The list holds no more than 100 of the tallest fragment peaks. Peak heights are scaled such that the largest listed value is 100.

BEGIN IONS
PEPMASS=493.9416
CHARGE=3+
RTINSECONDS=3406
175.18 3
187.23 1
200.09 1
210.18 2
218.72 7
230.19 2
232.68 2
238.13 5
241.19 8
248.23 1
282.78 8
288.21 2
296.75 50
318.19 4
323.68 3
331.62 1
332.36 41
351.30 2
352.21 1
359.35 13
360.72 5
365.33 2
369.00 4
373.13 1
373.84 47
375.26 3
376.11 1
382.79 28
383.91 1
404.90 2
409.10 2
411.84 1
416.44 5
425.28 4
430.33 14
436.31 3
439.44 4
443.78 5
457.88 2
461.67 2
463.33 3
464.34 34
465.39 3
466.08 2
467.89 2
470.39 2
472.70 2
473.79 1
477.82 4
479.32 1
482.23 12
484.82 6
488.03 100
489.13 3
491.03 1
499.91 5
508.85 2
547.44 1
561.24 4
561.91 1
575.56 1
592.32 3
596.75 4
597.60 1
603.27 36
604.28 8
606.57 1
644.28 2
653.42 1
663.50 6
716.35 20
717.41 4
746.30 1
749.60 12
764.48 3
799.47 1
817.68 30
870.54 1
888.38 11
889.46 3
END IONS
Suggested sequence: (tmt)-PHQATIDEALR - 0.99
Modified residues: a TMT 6/10/11-plex tag on the N-terminus | Molecular formula: C61[13C]4H107N18[15N]O20 | Monoisotopic mass: 1478.8044 Da | Mass error: -1.0 ppm | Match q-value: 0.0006 | Source protein: Uncharacterized protein (PAPYR_11318, A0ABQ8U5T1) | Organism: Paratrimastix pyriformis | Measured neutral mass: 1478.803 Da | Order not shown by the fragments: P1-H2, D7-E8, A9-L10
Matched peaks: b3^2+ = 296.75, b5-H2O^2+ = 373.84, b4^2+ = 332.36, y5 = 603.27, b2 = 464.34, y7 = 817.68, b5^2+ = 382.79, y6 = 716.35, b6-H2O^2+ = 430.33, y3 = 359.35, y8 = 888.38, y5 isotope = 604.28, b4 = 663.50, b6^2+ = 439.44, y6 isotope = 717.41, y8 isotope = 889.46, b3 = 592.32, y1 = 175.18, b2 isotope = 465.39, b5 = 764.48, b2^2+ = 232.68, y9^2+ = 508.85

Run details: The biological material was derived from Paratrimastix pyriformis. Experimental condition: material: cells; tmt channels: differential centrifugation subcellular fractions (LOPIT). Digestion: trypsin. Run on Orbitrap Fusion, fragmented with CID. MS2 resolution: low (0.5 m/z tolerance).